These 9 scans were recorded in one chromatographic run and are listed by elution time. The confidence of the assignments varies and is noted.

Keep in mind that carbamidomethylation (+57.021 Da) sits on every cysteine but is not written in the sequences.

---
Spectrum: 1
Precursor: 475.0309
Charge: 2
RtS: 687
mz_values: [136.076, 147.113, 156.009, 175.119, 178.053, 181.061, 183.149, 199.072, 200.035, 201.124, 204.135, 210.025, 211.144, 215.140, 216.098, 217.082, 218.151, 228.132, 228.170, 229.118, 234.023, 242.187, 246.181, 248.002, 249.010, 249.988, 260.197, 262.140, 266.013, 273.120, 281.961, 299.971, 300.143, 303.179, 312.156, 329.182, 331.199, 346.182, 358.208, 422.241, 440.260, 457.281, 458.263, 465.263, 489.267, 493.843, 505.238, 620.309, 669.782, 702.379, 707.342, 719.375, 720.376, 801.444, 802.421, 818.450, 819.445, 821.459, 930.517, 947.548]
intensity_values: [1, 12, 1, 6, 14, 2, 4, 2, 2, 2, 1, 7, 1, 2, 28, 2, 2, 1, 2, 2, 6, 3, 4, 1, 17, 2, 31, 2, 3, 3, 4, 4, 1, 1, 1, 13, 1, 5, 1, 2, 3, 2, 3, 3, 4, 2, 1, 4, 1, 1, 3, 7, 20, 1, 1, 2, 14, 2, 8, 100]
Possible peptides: no reliable match

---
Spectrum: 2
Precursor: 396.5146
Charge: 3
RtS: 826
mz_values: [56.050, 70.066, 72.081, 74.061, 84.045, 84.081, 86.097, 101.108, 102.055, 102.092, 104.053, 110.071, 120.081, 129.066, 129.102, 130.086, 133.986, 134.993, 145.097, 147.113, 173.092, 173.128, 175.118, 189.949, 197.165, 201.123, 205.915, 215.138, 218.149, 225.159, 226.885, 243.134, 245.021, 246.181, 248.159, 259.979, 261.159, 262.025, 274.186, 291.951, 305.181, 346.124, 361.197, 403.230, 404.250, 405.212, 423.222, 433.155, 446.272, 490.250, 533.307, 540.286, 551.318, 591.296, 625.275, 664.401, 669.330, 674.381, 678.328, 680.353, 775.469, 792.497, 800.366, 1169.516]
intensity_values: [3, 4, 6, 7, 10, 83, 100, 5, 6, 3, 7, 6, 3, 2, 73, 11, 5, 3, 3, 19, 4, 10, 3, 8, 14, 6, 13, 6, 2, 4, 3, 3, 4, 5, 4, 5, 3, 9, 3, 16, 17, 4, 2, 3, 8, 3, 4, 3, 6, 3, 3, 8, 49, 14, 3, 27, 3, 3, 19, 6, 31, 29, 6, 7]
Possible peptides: {"QQMMEHEVR": 0.90}
Precursor error: -0.3 ppm; Intensity explained: 8%
Assigned peaks: immonium V = 72.081, immonium E-18 = 84.045, immonium E = 102.055, immonium M = 104.053, immonium H = 110.071, y1 = 175.118, y2 = 274.186, y3 = 403.230, y4 = 540.286, y5 = 669.330, y6 = 800.366

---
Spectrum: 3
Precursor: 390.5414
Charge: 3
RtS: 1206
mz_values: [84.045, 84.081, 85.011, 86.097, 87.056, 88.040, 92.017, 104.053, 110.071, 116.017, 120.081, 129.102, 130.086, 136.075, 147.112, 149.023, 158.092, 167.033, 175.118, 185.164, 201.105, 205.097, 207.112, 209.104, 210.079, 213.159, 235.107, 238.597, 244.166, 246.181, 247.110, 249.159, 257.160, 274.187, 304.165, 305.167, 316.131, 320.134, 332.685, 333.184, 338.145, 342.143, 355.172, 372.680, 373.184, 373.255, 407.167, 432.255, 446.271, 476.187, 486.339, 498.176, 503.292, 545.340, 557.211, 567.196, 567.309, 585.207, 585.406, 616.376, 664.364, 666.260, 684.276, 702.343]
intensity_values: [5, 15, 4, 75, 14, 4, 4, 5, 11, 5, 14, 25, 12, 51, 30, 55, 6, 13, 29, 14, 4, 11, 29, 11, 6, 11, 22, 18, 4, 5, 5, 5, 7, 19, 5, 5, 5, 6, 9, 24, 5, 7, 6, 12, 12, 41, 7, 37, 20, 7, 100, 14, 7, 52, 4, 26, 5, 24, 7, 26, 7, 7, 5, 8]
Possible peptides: {"HAECSVLVVR": 0.99}
Precursor error: +0.1 ppm; Intensity explained: 38%
Assigned peaks: immonium E-18 = 84.045, immonium L/I = 86.097, immonium H = 110.071, y1-17 = 158.092, y1 = 175.118, b2 = 209.104, y2-17 = 257.160, y2 = 274.187, b3-18 = 320.134, b3 = 338.145, y3 = 373.255, y4 = 486.339, b4 = 498.176, a5 = 557.211, b5-18 = 567.196, b5 = 585.207, y5 = 585.406, b6-18 = 666.260, b6 = 684.276

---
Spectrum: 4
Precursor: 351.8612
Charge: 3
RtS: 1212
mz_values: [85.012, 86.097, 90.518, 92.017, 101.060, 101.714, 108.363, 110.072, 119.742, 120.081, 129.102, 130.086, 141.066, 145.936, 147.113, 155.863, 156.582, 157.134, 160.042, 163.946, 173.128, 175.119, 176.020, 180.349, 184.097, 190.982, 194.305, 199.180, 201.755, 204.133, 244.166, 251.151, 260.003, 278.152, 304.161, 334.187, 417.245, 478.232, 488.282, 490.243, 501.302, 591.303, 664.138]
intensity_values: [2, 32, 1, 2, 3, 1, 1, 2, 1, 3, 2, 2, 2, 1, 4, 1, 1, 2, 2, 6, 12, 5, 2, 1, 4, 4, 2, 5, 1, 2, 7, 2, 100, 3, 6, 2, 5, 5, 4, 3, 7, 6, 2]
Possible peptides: {"LHDSLAIER": 0.80}
Assigned peaks: immonium L/I = 86.097, immonium H = 110.072, y1 = 175.119, b2 = 251.151, y2 = 304.161, y3 = 417.245, y4 = 488.282

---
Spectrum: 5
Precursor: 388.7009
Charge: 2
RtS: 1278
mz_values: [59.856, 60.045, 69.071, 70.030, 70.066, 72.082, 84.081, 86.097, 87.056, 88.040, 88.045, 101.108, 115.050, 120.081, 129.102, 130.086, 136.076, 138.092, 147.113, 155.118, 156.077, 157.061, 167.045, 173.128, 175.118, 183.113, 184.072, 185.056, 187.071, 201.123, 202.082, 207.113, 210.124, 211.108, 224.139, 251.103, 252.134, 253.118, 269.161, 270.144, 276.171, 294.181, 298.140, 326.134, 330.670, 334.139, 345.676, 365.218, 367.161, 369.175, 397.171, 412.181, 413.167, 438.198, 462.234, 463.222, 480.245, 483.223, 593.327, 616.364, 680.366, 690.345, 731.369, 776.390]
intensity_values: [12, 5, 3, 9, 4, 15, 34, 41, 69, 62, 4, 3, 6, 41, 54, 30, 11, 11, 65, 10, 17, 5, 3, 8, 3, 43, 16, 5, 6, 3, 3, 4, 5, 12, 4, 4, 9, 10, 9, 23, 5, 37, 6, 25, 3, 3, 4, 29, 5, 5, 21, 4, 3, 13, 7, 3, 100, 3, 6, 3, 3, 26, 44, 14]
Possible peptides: no peptide assigned

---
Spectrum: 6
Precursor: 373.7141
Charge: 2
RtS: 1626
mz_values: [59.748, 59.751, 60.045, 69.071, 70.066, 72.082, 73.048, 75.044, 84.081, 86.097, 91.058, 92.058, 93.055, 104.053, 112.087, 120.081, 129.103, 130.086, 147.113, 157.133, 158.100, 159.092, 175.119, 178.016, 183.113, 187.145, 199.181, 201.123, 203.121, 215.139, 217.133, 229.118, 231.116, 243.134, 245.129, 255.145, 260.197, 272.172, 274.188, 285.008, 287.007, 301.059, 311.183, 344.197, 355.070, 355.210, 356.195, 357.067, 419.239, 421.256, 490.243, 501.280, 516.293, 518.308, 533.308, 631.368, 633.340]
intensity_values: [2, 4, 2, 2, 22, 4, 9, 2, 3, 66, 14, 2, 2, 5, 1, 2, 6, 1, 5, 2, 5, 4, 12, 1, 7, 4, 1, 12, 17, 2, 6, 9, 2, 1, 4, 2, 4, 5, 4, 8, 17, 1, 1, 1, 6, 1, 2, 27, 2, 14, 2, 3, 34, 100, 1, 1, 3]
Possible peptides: unknown

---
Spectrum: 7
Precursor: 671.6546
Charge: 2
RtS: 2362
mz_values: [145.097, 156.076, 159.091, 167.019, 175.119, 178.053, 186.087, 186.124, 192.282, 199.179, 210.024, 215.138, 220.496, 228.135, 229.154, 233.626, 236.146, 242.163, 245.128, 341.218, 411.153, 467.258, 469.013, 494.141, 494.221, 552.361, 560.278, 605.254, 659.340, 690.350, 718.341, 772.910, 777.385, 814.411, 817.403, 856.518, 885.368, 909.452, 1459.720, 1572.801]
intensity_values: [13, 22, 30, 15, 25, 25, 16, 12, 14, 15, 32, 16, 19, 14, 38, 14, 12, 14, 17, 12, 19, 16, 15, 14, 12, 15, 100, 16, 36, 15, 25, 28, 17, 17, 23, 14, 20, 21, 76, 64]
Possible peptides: unassigned

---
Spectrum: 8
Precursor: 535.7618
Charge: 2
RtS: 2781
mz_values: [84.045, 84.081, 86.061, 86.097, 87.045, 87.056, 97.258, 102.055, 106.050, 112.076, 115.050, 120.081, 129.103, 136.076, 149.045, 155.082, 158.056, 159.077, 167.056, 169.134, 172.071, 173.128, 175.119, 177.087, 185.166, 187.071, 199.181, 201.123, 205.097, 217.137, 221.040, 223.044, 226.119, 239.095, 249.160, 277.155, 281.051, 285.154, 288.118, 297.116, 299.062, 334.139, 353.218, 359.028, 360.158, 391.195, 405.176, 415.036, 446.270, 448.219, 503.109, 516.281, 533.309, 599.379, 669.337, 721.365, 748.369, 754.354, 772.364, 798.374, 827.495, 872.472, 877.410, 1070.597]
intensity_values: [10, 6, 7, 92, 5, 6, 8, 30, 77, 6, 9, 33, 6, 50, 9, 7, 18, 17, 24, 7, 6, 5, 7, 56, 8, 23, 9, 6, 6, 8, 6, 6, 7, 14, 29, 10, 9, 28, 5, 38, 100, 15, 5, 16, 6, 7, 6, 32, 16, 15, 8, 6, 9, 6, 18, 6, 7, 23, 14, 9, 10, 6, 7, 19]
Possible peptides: {"YLNGLFGEAS": 0.75}
Assigned peaks: immonium E-18 = 84.045, immonium L/I = 86.097, immonium N = 87.056, immonium E = 102.055, y1 = 106.050, immonium F = 120.081, immonium Y = 136.076, y2-18 = 159.077, y2 = 177.087, a2 = 249.160, b2 = 277.155, internal LNG = 285.154, y3-18 = 288.118, internal FGE = 334.139, b3 = 391.195, internal FGEA = 405.176, b4 = 448.219, b7-17 = 748.369, b8-17 = 877.410

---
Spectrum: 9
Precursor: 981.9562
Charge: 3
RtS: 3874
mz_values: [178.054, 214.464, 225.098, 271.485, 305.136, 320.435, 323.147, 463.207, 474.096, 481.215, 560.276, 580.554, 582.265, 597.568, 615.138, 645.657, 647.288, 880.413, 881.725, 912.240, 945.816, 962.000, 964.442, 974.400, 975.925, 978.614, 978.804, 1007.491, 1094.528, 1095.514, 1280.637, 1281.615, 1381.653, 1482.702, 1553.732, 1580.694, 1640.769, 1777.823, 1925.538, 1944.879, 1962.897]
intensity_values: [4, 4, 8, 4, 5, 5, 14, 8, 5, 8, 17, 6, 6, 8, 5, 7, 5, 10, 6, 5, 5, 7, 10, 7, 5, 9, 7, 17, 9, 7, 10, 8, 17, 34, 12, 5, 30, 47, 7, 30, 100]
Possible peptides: no peptide assigned

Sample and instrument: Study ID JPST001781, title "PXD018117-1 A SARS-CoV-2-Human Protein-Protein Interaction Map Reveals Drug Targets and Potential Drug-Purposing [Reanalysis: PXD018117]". Affinity-purification mass spectrometry was used to map physical interactions between 26 SARS-CoV-2 proteins, used as baits, and human host proteins in cultured human cells, to find druggable host factors. Proteolytic enzyme: trypsin. Source instrument: Q Exactive Plus.